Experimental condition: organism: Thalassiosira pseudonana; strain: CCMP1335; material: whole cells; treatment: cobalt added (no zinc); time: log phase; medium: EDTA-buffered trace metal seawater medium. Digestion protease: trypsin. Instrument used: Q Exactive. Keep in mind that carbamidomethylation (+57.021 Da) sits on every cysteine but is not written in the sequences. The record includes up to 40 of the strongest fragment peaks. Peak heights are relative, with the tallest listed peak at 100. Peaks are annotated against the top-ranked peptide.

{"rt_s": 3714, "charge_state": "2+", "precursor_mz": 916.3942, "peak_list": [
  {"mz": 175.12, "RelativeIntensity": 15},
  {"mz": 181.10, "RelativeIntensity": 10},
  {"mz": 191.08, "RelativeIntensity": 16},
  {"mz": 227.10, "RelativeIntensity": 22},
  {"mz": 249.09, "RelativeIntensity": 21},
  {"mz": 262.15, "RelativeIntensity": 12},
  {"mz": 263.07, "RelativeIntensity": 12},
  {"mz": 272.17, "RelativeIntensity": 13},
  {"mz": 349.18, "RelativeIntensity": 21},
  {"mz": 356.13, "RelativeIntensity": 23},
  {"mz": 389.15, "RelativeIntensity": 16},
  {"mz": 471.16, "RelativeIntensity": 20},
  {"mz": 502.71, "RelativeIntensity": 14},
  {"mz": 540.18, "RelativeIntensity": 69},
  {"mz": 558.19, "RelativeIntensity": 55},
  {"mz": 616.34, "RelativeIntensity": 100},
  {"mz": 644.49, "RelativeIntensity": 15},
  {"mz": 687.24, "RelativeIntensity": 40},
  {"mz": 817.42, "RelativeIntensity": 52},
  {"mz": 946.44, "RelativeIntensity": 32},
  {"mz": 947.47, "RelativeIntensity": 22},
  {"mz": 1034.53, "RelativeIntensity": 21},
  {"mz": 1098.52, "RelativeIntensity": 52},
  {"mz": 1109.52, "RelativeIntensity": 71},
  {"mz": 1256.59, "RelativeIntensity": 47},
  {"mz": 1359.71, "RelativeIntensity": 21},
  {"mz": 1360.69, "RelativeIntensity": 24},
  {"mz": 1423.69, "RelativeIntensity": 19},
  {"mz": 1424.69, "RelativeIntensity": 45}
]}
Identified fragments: {"175.12": "y1", "262.15": "y2", "349.18": "y3", "616.34": "y6", "817.42": "y8", "1109.52": "y10", "1256.59": "y11", "227.10": "b2", "356.13": "b3-H2O", "471.16": "b4-H2O", "558.19": "b5-H2O", "263.07": "M[+15.9949]D internal"}
Best match: EPM[+15.9949]DSFYESNPGLSSR
Match probability: 99%
Monoisotopic mass: 1830.7730 Da
Mass error: +0.4 ppm
Share of listed intensity explained: 50%
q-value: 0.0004
Measured neutral mass: 1830.774 Da
Residues the ladder does not order: E1-P2, M3-S5, Y7-E8, S9-N10, P11-L13